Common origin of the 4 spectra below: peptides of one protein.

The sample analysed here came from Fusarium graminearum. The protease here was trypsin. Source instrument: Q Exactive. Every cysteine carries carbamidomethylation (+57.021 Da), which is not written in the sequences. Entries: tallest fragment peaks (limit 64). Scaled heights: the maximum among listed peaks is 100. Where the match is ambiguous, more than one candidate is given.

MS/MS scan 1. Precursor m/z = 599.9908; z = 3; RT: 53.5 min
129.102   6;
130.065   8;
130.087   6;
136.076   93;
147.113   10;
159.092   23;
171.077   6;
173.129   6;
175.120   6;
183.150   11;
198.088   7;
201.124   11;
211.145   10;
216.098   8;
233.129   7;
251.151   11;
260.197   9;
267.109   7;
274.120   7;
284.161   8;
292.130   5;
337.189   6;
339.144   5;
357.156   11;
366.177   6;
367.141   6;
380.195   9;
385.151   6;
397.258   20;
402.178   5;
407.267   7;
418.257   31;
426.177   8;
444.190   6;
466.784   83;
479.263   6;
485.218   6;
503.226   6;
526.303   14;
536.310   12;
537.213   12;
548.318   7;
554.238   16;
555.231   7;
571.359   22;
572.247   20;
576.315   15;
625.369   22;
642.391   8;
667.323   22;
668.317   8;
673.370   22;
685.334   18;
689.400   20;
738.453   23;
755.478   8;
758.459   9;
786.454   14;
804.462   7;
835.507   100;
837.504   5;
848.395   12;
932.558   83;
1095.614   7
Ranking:
#1 QSWTSIYPPLVEHLK | 99%
Ion assignments: 129.102 y(1)-H2O, 130.087 y(1)-NH3, 136.076 imm(Y), 147.113 y(1), 159.092 imm(W), 173.129 int(SI-CO), 183.150 int(PL-CO), 198.088 b(2)-H2O, 201.124 int(SI), 211.145 int(PL), 216.098 b(2), 251.151 int(HL), 260.197 y(2), 267.109 int(EH), 274.120 int(SW), 366.177 int(VEH), 380.195 int(EHL), 385.151 b(3)-NH3, 397.258 y(3), 402.178 b(3), 407.267 int(PPLV), 418.257 y(7)^2, 466.784 y(8)^2, 479.263 int(LVEH), 485.218 b(4)-H2O, 503.226 b(4), 526.303 y(4), 536.310 int(PPLVE), 548.318 y(9)^2, 572.247 b(5)-H2O, 576.315 int(PLVEH), 625.369 y(5), 673.370 int(PPLVEH), 685.334 b(6)-H2O, 689.400 int(PLVEHL), 738.453 y(6), 835.507 y(7), 848.395 b(7)-H2O, 932.558 y(8), 1095.614 y(9)

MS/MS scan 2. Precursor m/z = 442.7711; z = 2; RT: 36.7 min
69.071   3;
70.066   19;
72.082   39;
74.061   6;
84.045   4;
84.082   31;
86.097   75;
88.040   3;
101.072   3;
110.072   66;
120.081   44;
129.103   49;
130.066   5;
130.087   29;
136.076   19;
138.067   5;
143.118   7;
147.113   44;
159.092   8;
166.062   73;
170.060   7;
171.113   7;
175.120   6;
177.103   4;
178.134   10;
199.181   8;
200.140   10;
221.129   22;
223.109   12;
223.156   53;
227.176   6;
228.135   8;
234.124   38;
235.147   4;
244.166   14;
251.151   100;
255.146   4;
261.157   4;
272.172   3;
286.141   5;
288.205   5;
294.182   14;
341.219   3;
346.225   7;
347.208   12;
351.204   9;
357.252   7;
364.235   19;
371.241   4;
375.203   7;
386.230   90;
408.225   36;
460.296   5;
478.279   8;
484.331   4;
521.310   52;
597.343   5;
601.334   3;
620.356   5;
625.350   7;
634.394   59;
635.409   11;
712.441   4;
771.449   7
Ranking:
#1 IHILGGFK | 99%
Ion assignments: 84.082 imm(K-NH3), 86.097 imm(L/I), 110.072 imm(H), 120.081 imm(F), 129.103 y(1)-H2O, 130.087 y(1)-NH3, 143.118 int(LG-CO), 147.113 y(1), 171.113 int(LG), 199.181 int(IL-CO), 223.156 a(2), 227.176 int(IL), 228.135 int(LGG), 251.151 b(2), 261.157 y(5)^2, 294.182 y(2), 341.219 int(ILGG), 346.225 b(3)-H2O, 351.204 y(3), 364.235 b(3), 375.203 int(LGGF), 386.230 y(7)^2, 408.225 y(4), 521.310 y(5), 634.394 y(6), 771.449 y(7)

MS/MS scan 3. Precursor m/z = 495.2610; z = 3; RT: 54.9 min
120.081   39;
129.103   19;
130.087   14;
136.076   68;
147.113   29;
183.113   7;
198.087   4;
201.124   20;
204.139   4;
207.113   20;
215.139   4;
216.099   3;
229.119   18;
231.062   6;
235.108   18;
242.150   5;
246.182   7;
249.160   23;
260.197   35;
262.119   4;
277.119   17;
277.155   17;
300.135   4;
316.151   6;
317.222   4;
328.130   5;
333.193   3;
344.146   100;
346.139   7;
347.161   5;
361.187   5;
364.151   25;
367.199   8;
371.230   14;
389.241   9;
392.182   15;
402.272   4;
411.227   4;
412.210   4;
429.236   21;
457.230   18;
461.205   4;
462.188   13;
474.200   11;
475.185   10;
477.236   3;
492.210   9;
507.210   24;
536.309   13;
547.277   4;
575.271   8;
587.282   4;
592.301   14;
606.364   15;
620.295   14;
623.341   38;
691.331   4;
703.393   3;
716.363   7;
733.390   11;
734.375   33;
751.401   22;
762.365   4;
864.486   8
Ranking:
#1 LDDLYIQSFEIK | 99%
Ion assignments: 120.081 imm(F), 129.103 y(1)-H2O, 130.087 y(1)-NH3, 136.076 imm(Y), 147.113 y(1), 198.087 int(QS-H2O), 201.124 a(2), 207.113 int(SF-CO), 216.099 int(QS), 229.119 b(2), 231.062 int(DD), 235.108 int(SF), 242.150 int(IQ), 249.160 int(LY-CO), 260.197 y(2), 277.119 int(FE), 277.155 int(LY), 316.151 a(3), 344.146 b(3), 346.139 int(SFE-H2O), 364.151 int(SFE), 367.199 y(6)-H2O^2, 371.230 y(3)-H2O, 389.241 y(3), 392.182 int(DLY), 429.236 a(4), 457.230 b(4), 477.236 int(SFEI), 492.210 int(QSFE), 507.210 int(DDLY), 536.309 y(4), 592.301 a(5), 620.295 b(5), 623.341 y(5), 734.375 y(6)-NH3, 751.401 y(6), 864.486 y(7)

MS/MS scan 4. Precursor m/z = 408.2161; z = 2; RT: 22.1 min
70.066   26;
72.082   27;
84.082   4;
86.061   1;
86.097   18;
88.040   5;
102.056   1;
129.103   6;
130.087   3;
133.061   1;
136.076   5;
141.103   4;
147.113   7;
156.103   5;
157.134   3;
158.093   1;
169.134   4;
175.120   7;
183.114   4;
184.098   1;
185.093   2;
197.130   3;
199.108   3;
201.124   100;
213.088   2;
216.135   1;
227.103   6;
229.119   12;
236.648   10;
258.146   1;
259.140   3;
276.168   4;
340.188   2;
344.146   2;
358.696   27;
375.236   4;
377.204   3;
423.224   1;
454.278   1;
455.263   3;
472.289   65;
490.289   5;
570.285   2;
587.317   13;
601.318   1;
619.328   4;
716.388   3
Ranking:
#1 DIDPVTR | 99%
Ion assignments: 70.066 imm(P), 72.082 imm(V), 86.097 imm(L/I), 88.040 a(1), 158.093 y(1)-NH3, 169.134 int(PV-CO), 175.120 y(1), 185.093 int(DP-CO), 197.130 int(PV), 201.124 a(2), 213.088 int(DP), 229.119 b(2), 236.648 y(4)^2, 259.140 y(2)-NH3, 276.168 y(2), 344.146 b(3), 375.236 y(3), 454.278 y(4)-H2O, 455.263 y(4)-NH3, 472.289 y(4), 570.285 y(5)-NH3, 587.317 y(5)

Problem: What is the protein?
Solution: Pre-rRNA-processing protein PNO1 (PNO1, Q4IN63, Gibberella zeae).

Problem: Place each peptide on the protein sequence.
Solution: DIDPVTR (69-75), QSWTSIYPPLVEHLK (93-107), LDDLYIQSFEIK (158-169), IHILGGFK (212-219).

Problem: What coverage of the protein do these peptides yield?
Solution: The peptides cover 42 of the 255 residues, i.e. 16%.